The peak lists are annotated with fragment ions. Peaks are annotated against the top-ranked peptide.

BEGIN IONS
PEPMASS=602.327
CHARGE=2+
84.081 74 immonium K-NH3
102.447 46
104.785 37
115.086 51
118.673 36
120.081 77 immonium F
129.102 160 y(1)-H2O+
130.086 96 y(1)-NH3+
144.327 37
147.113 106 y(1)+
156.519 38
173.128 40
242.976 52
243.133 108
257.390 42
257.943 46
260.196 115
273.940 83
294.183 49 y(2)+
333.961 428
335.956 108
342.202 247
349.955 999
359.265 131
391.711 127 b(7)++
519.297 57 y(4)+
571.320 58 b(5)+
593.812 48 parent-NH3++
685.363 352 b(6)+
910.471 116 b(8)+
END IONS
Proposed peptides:
- TRIAENPQFK (99%)
Modifications: none | Molecular formula: C53H86N16O16 | Calculated mass: 1202.6408 Da | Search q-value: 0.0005 | From protein: Carboxyl-terminal processing protease (SAMN05444388_101511, A0A1M5GQG6) | Precursor neutral mass: 1202.639 Da

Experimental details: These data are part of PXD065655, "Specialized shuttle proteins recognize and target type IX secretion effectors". Material from Flavobacterium johnsoniae was analysed. The sample: strain: CJ1827 (streptomycin-resistant derivative of ATCC 17061); material: cell lysate; medium: Casitone Yeast Extract (CYE); extract: anti-GFP co-immunoprecipitation after DSSO cross-linking. Digestion: trypsin. MS used: Q Exactive Plus. Peaks come from MaxQuant's processed lists, in which most multiply charged fragments are given as 1+.